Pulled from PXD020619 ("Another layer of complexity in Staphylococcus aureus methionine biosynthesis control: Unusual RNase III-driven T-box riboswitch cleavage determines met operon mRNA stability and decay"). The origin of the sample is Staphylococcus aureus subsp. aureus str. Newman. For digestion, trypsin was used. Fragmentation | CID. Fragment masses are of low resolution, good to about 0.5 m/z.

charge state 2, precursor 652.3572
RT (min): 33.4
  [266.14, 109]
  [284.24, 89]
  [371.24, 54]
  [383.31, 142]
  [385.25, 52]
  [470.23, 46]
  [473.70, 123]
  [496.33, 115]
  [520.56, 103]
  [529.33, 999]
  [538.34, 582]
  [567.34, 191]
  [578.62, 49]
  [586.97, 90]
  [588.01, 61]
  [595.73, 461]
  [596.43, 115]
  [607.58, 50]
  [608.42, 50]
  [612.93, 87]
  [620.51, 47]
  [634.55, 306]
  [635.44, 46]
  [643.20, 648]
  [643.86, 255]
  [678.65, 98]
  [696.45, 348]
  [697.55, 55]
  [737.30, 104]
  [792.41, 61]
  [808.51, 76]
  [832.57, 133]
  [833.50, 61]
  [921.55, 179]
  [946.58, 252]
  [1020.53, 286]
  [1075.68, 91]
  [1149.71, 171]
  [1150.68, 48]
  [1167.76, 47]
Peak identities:
m/z 284.24: y2
m/z 383.31: y3
m/z 496.33: y4
m/z 567.34: y5
m/z 696.45: y6
m/z 832.57: y7
m/z 946.58: y8
m/z 473.70: y8 2+
m/z 1075.68: y9
m/z 538.34: y9 2+
m/z 595.73: y10 2+
m/z 737.30: b6
m/z 808.51: b7
m/z 921.55: b8
m/z 1020.53: b9
m/z 1149.71: b10
m/z 266.14: y2-H2O
m/z 529.33: y9-H2O 2+
m/z 586.97: y10-H2O 2+
m/z 643.20: precursor-H2O 2+
m/z 697.55: y6 iso1
m/z 833.50: y7 iso1
m/z 1150.68: b10 iso1
Candidate peptides:
1. LDENK[+8.0142]EALVEK[+8.0142]	very high
Calculated mass: 1302.7002 Da; Precursor error: -0.3 ppm; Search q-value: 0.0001; Protein: 6-phosphogluconate dehydrogenase, decarboxylating (gnd, Q931R3); Observed mass: 1302.700 Da; Residues whose order the peaks leave open: none